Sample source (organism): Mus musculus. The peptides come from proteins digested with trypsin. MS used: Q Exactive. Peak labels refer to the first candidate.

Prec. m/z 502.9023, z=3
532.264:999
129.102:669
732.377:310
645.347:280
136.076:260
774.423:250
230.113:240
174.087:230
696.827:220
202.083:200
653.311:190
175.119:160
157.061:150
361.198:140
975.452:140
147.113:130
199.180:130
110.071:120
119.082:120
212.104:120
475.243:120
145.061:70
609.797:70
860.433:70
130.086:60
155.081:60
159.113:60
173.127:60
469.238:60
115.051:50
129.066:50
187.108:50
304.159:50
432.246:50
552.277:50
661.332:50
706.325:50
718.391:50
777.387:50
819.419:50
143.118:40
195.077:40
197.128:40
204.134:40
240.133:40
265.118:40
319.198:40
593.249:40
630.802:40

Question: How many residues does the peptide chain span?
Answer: Length: 13 residues.

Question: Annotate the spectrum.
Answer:
532.26: y4+
732.38: y6+
645.35: y5+
174.09: a2+
696.83: y12++
202.08: b2+
653.31: y11++
175.12: y1+
361.20: y2+
975.45: b9+
475.24: y3+
609.80: y10++
860.43: y7+
552.28: y9++

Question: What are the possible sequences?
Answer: NSSDKDQSLGNWR (near certain)

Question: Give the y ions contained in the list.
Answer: y1, y2, y3, y4, y5, y6, y7, y9, y10, y11 and y12.

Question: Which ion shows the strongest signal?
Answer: The peak at m/z 532.264 is assigned to y4+, which represents the last 4 residues (GNWR), charge 1+.